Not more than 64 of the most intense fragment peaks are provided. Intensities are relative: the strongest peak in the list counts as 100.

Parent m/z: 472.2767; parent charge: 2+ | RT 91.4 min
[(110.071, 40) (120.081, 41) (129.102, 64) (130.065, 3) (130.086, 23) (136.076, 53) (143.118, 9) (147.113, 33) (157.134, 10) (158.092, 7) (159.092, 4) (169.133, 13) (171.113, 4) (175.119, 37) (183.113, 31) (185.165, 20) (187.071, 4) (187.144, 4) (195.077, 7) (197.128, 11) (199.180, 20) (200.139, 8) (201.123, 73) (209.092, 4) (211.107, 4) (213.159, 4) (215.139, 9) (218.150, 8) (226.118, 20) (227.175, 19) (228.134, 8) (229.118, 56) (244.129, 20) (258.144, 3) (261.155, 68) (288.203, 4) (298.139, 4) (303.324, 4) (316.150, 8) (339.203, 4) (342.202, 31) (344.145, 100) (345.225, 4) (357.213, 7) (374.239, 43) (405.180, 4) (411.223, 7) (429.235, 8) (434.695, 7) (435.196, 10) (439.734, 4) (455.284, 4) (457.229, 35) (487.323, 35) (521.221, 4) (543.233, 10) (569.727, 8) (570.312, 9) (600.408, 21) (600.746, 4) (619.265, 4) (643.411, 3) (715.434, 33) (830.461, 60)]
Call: IDN[+0.9840]LLINK
Est. probability: 80%
Other possibilities: IDDILLNK - 20%
The fragments do not clearly separate these candidates.
Peak annotations (first sequence): 147.113 y1, 261.155 y2, 374.239 y3, 487.323 y4, 600.408 y5, 715.434 y6, 830.461 y7, 229.118 b2, 344.145 b3, 457.229 b4, 570.312 b5, 129.102 y1-H2O, 130.086 y1-NH3, 244.129 y2-NH3, 357.213 y3-NH3, 211.107 b2-H2O, 201.123 a2, 316.150 a3, 429.235 a4, 199.180 int. LL-CO, 200.139 int. IN-CO, 227.175 int. LL, 228.134 int. IN, 342.202 int. N[+0.9840]LL, 455.284 int. N[+0.9840]LLI

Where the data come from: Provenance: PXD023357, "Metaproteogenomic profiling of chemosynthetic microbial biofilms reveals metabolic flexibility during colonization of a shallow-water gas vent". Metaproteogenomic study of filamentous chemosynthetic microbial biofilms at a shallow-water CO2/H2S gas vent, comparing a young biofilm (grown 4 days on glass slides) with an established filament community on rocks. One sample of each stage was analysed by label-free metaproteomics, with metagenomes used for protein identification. Recorded for this sample: organism: microbial mat metagenome (Epsilon- and Gammaproteobacteria); material: filamentous microbial biofilm; setting: shallow-water marine gas vent, about 3 m depth; extract: total protein, Laemmli buffer and urea, in-gel trypsin digest; method: label-free nanoLC-MS/MS, C18, Q Exactive HF, data-dependent acquisition. Protein cleavage by trypsin.